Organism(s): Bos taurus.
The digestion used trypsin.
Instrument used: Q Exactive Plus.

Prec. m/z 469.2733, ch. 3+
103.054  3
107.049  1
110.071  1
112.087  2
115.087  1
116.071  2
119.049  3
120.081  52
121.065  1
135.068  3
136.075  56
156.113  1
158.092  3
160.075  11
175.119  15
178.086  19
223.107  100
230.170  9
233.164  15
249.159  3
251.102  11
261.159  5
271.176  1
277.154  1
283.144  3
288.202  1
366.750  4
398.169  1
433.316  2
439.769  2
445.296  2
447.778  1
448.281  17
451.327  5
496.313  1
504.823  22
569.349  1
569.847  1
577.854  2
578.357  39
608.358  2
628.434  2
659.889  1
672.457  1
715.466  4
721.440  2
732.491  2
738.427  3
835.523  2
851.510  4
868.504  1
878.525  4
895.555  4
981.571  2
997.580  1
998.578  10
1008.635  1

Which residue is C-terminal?
That is arginine (R).

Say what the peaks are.
175.119 y1
288.202 y2
732.491 y4
366.750 y4^2
895.555 y5
448.281 y5^2
1008.635 y6
504.823 y6^2
578.357 y7^2
659.889 y8^2
251.102 b2
398.169 b3
158.092 y1-NH3
271.176 y2-NH3
628.434 y3-NH3
715.466 y4-NH3
878.525 y5-NH3
439.769 y5-NH3^2
496.313 y6-NH3^2
569.349 y7-H2O^2
569.847 y7-NH3^2
223.107 a2
233.164 internal-FL-CO
249.159 internal-LY-CO
261.159 internal-FL
277.154 internal-LY
445.296 internal-SK(tmt)
608.358 internal-YSK(tmt)
721.440 internal-LYSK(tmt)
112.087 immonium R-NH3
120.081 immonium F
136.075 immonium Y
230.170 tag ion

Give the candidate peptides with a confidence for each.
#1 SYFLYSK(tmt)LR	99%

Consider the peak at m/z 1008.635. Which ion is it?
The annotation at m/z 1008.635 is y6, which stands for the last 6 residues (LYSKLR), charge 1+.